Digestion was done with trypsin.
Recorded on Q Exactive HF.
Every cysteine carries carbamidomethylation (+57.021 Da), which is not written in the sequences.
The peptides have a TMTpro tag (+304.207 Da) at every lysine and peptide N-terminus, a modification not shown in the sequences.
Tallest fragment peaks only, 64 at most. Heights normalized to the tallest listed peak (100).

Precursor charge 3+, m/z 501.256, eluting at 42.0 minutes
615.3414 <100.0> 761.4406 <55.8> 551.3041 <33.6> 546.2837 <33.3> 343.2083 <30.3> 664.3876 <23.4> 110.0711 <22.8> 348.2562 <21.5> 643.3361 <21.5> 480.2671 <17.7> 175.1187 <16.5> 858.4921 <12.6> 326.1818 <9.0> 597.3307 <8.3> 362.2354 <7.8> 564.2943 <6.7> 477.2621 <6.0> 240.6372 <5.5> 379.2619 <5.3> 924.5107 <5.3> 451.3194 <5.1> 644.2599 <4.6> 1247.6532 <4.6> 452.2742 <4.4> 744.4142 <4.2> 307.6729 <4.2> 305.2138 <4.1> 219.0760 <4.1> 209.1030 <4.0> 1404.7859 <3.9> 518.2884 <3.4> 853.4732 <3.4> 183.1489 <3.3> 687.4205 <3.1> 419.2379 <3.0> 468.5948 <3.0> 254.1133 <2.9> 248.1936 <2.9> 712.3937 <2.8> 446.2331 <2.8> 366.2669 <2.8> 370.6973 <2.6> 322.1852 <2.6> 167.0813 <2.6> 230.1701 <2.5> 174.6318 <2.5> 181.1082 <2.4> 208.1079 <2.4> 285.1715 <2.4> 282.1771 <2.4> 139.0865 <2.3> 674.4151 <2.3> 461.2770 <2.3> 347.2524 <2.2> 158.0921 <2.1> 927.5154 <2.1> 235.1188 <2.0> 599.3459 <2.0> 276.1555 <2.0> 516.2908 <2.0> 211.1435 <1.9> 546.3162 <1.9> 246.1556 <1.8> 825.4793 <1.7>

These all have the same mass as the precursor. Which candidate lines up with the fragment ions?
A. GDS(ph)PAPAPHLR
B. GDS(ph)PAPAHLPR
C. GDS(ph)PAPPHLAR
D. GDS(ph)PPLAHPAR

Selected: D, GDS(ph)PPLAHPAR.

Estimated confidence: 99%
Fragment matches:
| m/z | ion |
|---|---|
| 110.0711 | immonium H |
| 158.0921 | y1-NH3 |
| 175.1187 | y1 |
| 181.1082 | int. AH-CO |
| 183.1489 | int. PL-CO |
| 209.1030 | int. AH |
| 211.1435 | int. PL |
| 235.1188 | int. HP |
| 240.6372 | y4 2+ |
| 246.1556 | y2 |
| 276.1555 | y5 2+ |
| 305.2138 | cleaved tag |
| 322.1852 | int. LAH |
| 326.1818 | y3-NH3 |
| 343.2083 | y3 |
| 362.2354 | b1 |
| 419.2379 | int. PLAH |
| 468.5948 | p-H3PO4 3+ |
| 477.2621 | b2 |
| 480.2671 | y4 |
| 516.2908 | int. PPLAH |
| 546.2837 | b3-H3PO4 |
| 551.3041 | y5 |
| 643.3361 | b4-H3PO4 |
| 644.2599 | b3 |
| 664.3876 | y6 |
| 744.4142 | y7-NH3 |
| 761.4406 | y7 |
| 853.4732 | b6-H3PO4 |
| 858.4921 | y8 |
| 924.5107 | b7-H3PO4 |
| 927.5154 | y9-H3PO4 |